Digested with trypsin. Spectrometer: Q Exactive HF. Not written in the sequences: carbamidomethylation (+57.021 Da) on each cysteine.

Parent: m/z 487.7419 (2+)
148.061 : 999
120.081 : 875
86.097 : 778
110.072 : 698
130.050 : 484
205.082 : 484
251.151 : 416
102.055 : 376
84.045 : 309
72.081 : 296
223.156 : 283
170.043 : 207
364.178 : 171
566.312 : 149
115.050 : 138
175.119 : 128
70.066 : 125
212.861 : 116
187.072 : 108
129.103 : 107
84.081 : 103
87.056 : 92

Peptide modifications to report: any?
Negative.

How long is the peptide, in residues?
The peptide is 9 residues long.

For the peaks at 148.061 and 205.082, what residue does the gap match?
Difference 57.021, in line with glycine (G) (residue mass 57.021).

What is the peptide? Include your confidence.
HLMLAFGGE
Confidence in the match: near certain
Could also be: none in contention

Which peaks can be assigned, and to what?
148.061: y_1 | 205.082: y_2 | 251.151: b_2 | 566.312: b_5 | 130.050: y_1-H2O | 187.072: y_2-H2O | 364.178: b_3-H2O | 223.156: a_2 | 87.056: int. GG-CO | 115.050: int. GG | 84.045: immonium E-H2O | 86.097: immonium L/I | 102.055: immonium E | 110.072: immonium H | 120.081: immonium F

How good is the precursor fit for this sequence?
Error in ppm: +0.1 (calculated m/z 487.7418).

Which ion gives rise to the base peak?
Ion y_1 is the peak at m/z 148.061: the last residue (E), charge 1+.

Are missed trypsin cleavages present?
Count: 0.